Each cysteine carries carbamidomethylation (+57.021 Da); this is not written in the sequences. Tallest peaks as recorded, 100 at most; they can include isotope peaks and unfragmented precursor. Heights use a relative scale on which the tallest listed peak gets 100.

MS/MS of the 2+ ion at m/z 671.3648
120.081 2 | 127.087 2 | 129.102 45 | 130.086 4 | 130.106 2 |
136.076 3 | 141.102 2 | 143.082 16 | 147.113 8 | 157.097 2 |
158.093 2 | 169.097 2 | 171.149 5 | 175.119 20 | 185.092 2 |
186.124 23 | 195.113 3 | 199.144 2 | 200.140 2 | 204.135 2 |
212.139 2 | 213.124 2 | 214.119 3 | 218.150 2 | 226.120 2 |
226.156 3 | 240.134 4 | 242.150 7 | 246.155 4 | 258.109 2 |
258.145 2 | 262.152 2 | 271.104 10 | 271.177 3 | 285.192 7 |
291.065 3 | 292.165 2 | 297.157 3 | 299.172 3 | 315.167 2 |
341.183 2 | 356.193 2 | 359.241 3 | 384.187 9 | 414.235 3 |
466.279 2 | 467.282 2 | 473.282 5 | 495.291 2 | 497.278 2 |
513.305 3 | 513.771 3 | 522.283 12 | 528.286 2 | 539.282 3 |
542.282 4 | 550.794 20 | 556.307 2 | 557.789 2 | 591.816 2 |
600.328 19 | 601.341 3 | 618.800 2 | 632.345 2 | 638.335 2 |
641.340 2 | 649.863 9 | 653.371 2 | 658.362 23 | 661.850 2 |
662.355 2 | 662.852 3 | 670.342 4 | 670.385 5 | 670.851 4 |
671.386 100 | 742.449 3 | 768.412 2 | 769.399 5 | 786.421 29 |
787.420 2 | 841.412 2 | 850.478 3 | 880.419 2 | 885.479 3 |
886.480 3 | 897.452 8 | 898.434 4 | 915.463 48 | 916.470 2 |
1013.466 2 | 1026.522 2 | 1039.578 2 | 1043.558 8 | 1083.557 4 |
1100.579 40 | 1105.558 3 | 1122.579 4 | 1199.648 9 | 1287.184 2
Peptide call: [+43.0058]-VVGKEQGQNLAR
Estimated confidence: very high
Bonds covered: 11 of 11
Neutral mass: 1340.715 Da
What each peak is:
VG-CO internal 129.102
VG-CO internal M+1 130.106
b1 143.082
VG internal 157.097
y1-NH3 158.093
y1 175.119
GK internal 186.124
KE-H2O internal 240.134
b2 242.150
y2 246.155
EQ internal 258.109
KE internal 258.145
a3 271.177
VGK internal 285.192
GKE-H2O internal 297.157
b3 299.172
GKE internal 315.167
QNL internal 356.193
y3 359.241
VGKE internal 414.235
y4 473.282
y9-NH3++ 513.771
y9++ 522.283
b5-NH3 539.282
y10-NH3++ 542.282
y10++ 550.794
b5 556.307
y11-NH3++ 591.816
y11++ 600.328
y5 601.341
y6-NH3 641.340
y6 658.362
precursor-NH3++ 662.852
y7-NH3 769.399
y7 786.421
y7 M+1 787.420
y8-H2O 897.452
y8-NH3 898.434
y8 915.463
y8 M+1 916.470
y9-NH3 1026.522
y9 1043.558
y10-NH3 1083.557
y10 1100.579
y11 1199.648

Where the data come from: Organism of origin: Homo sapiens. Conditions of this sample: clinical group: histologically normal; time: adult; material: natural killer cells; extract: basic reversed-phase peptide fractionation; method: basic reversed-phase fractionation, LTQ Orbitrap Elite; fraction: 16. Cleaved with trypsin. Acquired with HCD fragmentation.